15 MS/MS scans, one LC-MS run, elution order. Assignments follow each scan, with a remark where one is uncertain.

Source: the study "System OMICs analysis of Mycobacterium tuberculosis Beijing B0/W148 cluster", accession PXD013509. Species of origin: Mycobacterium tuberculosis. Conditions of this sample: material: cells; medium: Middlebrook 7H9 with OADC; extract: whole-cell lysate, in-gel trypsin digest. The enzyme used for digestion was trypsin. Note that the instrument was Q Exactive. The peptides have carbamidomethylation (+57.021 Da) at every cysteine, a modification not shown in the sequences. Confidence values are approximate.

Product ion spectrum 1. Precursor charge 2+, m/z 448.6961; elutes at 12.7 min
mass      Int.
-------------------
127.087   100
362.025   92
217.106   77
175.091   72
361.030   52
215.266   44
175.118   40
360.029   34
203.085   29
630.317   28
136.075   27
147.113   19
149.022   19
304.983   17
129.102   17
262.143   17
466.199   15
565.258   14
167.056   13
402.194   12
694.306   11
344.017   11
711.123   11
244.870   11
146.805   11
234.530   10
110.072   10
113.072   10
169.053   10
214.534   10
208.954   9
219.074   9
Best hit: AMEVGM[+15.9949]DK
Certainty: almost certain, 99%
Order taken from the database: A1-M2, G5-M6
Identified fragments:
y_1: 147.113
y_2: 262.143
y_4: 466.199
y_5: 565.258
y_6: 694.306
b_2: 203.085
y_1-18: 129.102
a_2: 175.091

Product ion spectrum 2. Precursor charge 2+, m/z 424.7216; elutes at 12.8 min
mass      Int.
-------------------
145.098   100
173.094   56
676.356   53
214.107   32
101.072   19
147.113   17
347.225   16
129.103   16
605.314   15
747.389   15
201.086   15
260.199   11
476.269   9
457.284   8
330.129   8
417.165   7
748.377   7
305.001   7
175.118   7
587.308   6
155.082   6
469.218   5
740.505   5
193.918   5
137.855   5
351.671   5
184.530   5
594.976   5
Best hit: TAAEESLK
Certainty: almost certain, 99%
Order taken from the database: none
Identified fragments:
y_1: 147.113
y_2: 260.199
y_3: 347.225
y_4: 476.269
y_5: 605.314
y_6: 676.356
y_7: 747.389
b_2: 173.094
y_1-18: 129.103
y_5-18: 587.308
b_2-18: 155.082
a_2: 145.098
AE internal: 201.086
AEE internal: 330.129
AEES internal: 417.165

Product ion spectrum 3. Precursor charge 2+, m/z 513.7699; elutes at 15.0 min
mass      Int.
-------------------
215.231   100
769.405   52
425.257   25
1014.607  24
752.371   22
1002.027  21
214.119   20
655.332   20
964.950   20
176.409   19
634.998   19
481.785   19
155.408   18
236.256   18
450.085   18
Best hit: ASVNTEHIR
Certainty: highly likely, 90%
Order taken from the database: A1-V3, N4-E6, H7-R9
Identified fragments:
y_3: 425.257
y_6: 769.405
y_6-17: 752.371

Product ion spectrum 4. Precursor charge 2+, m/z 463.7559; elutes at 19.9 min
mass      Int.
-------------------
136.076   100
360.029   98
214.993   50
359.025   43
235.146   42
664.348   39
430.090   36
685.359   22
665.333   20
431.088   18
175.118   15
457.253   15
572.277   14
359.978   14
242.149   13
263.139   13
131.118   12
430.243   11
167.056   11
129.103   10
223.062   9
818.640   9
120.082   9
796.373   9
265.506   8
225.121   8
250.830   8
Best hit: LQIDQPGR
Certainty: highly likely, 90%
Order taken from the database: L1-Q2, Q5-G7
Identified fragments:
y_1: 175.118
y_4: 457.253
y_5: 572.277
y_6: 685.359
b_2: 242.149
b_2-17: 225.121

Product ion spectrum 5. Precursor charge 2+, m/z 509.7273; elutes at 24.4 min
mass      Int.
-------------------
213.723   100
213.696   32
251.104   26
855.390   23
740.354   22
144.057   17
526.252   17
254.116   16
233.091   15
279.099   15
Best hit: YDVDYTSR
Certainty: highly likely, 90%
Order taken from the database: V3-D4, Y5-R8
Identified fragments:
y_4: 526.252
y_6: 740.354
y_7: 855.390
b_2: 279.099
a_2: 251.104

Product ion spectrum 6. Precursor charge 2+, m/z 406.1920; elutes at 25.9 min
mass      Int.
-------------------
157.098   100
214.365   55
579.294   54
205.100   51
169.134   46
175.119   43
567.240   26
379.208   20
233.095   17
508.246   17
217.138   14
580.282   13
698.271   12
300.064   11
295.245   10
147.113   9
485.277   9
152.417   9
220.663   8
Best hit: TMAEGFR
Certainty: almost certain, 98%
Order taken from the database: T1-M2, G5-F6
Identified fragments:
y_1: 175.119
y_3: 379.208
y_4: 508.246
y_5: 579.294
b_2: 233.095
a_2: 205.100

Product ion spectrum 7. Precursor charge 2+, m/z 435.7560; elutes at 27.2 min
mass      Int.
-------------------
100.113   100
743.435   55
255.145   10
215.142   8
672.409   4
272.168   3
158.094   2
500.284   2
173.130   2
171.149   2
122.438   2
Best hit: ISVAIDPR
Certainty: highly likely, 90%
Order taken from the database: I1-A4, I5-D6, P7-R8
Identified fragments:
y_2: 272.168
y_4: 500.284
y_1-17: 158.094
y_2-17: 255.145
a_2: 173.130

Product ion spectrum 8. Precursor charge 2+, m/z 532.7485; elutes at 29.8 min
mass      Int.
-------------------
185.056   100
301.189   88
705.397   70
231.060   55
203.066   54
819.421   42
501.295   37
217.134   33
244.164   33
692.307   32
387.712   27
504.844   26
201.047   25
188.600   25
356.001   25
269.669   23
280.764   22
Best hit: DDEGFTVGPK
Certainty: almost certain, 99%
Order taken from the database: G4-F5, T6-V7, P9-K10
Identified fragments:
y_2: 244.164
y_3: 301.189
y_5: 501.295
y_7: 705.397
b_2: 231.060
a_2: 203.066

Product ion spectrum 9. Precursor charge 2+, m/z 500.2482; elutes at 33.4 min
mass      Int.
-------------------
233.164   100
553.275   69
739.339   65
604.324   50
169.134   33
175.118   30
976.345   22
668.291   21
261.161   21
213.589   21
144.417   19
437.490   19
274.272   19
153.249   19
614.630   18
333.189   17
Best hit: LFADGYTGR
Certainty: almost certain, 99%
Order taken from the database: L1-F2, A3-D4, G5-Y6, T7-G8
Identified fragments:
y_1: 175.118
y_3: 333.189
y_5: 553.275
y_7: 739.339
b_2: 261.161
a_2: 233.164

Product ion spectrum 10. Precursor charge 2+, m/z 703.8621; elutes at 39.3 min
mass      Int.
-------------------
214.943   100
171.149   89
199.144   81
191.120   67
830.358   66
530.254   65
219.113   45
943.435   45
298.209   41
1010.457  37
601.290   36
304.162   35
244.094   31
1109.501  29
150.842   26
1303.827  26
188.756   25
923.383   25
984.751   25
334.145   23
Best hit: VVVVSPDYADNTK
Certainty: highly likely, 90%
Order taken from the database: S5-K13
Identified fragments:
y_9: 1010.457
y_10: 1109.501
b_2: 199.144
b_3: 298.209
y_5-18: 530.254
a_2: 171.149

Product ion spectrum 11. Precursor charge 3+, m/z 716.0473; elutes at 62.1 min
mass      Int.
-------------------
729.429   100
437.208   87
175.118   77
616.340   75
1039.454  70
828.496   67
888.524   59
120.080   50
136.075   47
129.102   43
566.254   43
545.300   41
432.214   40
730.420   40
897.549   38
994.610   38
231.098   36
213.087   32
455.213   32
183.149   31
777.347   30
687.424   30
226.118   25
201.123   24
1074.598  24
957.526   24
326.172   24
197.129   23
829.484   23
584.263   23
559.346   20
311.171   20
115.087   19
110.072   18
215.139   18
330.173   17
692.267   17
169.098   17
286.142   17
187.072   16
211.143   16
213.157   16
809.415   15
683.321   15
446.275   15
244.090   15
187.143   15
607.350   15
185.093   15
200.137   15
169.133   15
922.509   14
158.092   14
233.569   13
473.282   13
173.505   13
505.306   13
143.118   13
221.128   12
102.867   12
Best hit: NRVEYDFDLPPIQLTAVR
Certainty: highly likely, 90%
Order taken from the database: N1-D6, F7-D8, P11-I12, T15-V17
Identified fragments:
y_1: 175.118
y_4: 446.275
y_5: 559.346
y_6: 687.424
y_8: 897.549
y_9: 994.610
b_6: 777.347
b_8: 1039.454
y_1-17: 158.092
DLP internal: 326.172
immonium F: 120.080
immonium Y: 136.075

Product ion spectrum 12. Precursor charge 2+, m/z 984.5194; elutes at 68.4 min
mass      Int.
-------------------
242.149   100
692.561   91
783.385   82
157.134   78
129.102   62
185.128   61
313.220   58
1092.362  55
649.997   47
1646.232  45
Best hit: LAGVDGPYSVLLSADVYTK
Certainty: about even, 60%
Identified fragments:
y_7: 783.385
b_2: 185.128
b_3: 242.149
y_1-18: 129.102
a_2: 157.134

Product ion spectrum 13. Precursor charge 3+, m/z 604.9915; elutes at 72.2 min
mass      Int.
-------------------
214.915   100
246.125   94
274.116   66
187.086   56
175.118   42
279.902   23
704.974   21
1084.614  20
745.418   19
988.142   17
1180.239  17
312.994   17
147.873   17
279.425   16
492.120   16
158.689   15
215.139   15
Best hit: SWIADRPEISEQLLR
Certainty: highly likely, 90%
Order taken from the database: S1-W2, I3-R6, P7-I9, S10-L14
Identified fragments:
y_1: 175.118
y_6: 745.418
y_9: 1084.614
b_2: 274.116
a_2: 246.125

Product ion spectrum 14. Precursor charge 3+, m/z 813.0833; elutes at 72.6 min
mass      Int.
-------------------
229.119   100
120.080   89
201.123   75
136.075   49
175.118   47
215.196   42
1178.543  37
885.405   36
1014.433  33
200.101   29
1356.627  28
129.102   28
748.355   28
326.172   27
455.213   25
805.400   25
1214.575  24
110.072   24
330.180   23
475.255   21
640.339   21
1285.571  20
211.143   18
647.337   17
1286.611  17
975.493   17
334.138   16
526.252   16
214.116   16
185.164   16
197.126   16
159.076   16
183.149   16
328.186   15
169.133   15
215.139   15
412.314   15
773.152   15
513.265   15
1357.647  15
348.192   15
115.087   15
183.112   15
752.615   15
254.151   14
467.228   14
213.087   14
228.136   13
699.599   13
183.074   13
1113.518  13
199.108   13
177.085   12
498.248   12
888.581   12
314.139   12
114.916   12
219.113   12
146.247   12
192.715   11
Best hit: DLVNAGAVELVAATVEHGASSEAAR
Certainty: highly likely, 90%
Order taken from the database: D1-L2, N4-A5, G6-V11, V15-E16, G18-A24
Identified fragments:
y_1: 175.118
y_8: 748.355
y_9: 885.405
y_11: 1113.518
y_12: 1214.575
y_14: 1356.627
b_2: 229.119
b_3: 328.186
b_5: 513.265
a_2: 201.123
AGA internal: 200.101
immonium H: 110.072

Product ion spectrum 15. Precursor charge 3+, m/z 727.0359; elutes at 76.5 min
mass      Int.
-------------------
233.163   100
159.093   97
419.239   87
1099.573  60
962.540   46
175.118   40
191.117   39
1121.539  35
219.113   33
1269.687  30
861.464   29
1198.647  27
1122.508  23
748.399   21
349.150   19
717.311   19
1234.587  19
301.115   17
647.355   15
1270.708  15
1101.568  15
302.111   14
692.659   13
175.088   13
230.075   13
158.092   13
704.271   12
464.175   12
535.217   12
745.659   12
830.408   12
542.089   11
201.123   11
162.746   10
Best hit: LFWDNAYAVHTLTLDFPR
Certainty: highly likely, 90%
Order taken from the database: L1-Y7, T11-L12, L14-D15, F16-P17
Identified fragments:
y_1: 175.118
y_3: 419.239
y_5: 647.355
y_6: 748.399
y_8: 962.540
y_9: 1099.573
y_10: 1198.647
y_11: 1269.687
y_1-17: 158.092
a_2: 233.163
DN internal: 230.075
DNA internal: 301.115
WD internal: 302.111
NAY internal: 349.150
DNAY internal: 464.175
immonium W: 159.093